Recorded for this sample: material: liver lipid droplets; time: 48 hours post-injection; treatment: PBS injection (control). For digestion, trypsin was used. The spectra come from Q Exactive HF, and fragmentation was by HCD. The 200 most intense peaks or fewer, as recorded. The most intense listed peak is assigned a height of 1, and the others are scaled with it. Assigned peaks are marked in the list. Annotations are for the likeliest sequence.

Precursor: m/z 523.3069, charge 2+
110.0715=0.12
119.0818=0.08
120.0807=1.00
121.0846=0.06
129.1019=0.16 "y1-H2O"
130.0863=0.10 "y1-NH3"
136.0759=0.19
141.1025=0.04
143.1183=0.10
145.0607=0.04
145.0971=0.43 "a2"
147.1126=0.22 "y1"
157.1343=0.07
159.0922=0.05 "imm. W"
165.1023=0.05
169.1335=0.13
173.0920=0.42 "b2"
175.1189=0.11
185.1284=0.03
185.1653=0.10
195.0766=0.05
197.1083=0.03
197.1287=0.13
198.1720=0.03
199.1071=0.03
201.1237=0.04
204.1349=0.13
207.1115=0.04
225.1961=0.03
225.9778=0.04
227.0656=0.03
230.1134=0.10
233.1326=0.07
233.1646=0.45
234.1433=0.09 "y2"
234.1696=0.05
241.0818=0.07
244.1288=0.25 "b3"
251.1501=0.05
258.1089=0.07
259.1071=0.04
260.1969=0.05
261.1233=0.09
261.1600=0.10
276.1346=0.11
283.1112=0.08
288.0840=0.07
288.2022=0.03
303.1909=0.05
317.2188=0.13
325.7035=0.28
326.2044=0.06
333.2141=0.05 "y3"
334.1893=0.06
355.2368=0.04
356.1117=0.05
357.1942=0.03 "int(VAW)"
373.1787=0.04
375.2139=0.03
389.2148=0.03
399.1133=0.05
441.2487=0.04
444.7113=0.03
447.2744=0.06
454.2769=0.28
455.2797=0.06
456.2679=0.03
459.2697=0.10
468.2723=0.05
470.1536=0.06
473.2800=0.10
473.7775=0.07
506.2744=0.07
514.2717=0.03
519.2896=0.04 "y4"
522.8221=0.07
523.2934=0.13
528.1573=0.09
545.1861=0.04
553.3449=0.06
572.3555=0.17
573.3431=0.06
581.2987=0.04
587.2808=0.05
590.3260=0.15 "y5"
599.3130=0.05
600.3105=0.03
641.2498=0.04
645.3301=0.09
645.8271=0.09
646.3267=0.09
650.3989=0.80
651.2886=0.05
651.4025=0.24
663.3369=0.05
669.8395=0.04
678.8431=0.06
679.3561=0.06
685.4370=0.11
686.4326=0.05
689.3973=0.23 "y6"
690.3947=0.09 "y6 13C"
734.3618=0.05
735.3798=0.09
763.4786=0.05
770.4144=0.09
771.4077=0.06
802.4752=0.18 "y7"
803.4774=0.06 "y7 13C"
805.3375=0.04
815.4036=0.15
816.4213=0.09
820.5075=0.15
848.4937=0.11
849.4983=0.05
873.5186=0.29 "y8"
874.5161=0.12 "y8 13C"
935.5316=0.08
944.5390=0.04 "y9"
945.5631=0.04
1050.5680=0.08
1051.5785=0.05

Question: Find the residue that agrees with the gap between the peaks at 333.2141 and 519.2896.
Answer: Gap of 186.0755 observed, consistent with residue mass 186.0793 for tryptophan (W).

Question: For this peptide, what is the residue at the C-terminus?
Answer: K, lysine.

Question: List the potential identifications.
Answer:
1) TAALVAWVSK	0.99

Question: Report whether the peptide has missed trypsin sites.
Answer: None were missed.

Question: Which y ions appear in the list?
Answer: y1, y2, y3, y4, y5, y6, y7, y8 and y9.

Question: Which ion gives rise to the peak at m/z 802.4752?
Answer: m/z 802.4752 = y7; the last 7 residues (LVAWVSK), charge 1+.

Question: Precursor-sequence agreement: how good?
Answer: Calculation gives m/z 523.3057, hence an error of +2.4 ppm.